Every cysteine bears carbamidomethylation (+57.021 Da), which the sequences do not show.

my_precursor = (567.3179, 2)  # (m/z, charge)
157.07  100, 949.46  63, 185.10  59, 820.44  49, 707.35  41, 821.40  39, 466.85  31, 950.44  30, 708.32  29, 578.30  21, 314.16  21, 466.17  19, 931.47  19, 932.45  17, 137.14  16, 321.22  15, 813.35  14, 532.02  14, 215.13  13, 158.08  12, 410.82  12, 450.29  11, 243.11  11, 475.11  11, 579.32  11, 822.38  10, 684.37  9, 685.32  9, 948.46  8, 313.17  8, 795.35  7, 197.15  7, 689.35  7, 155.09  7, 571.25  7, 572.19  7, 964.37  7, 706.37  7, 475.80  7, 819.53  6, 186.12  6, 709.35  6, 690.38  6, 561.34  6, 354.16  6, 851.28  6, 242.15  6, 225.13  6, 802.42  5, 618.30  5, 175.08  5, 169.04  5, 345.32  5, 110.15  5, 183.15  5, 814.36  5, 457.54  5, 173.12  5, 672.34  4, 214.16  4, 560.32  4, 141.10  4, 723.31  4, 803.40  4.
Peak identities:
y1	155.09
y2	321.22
y3	450.29
y4	578.30
y5	707.35
y5(2+)	354.16
y6	820.44
y6(2+)	410.82
y7	949.46
y8(2+)	532.02
b2	185.10
b3	314.16
b6	684.37
b7	813.35
y1-18	137.14
y4-18	560.32
y4-17	561.34
y5-18	689.35
y6-18	802.42
y7-18	931.47
b7-18	795.35
a2	157.07
y4 13C	579.32
b7 13C	814.36
y7 13C	950.44
Best candidate: ALELEQER[Label:13C(6)15N(4)]K[Label:13C(6)15N(2)] [firm]
Modifications: a heavy SILAC label on R8 and a heavy SILAC label on K9; Theoretical neutral mass: 1132.6207 Da; Bonds covered: 8 of 8; Source protein: Moesin (MSN, P26038); Stretches of unproven order: none

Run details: Material from Homo sapiens was analysed. Source instrument: Orbitrap Fusion. Fragment tolerance: 0.5 m/z.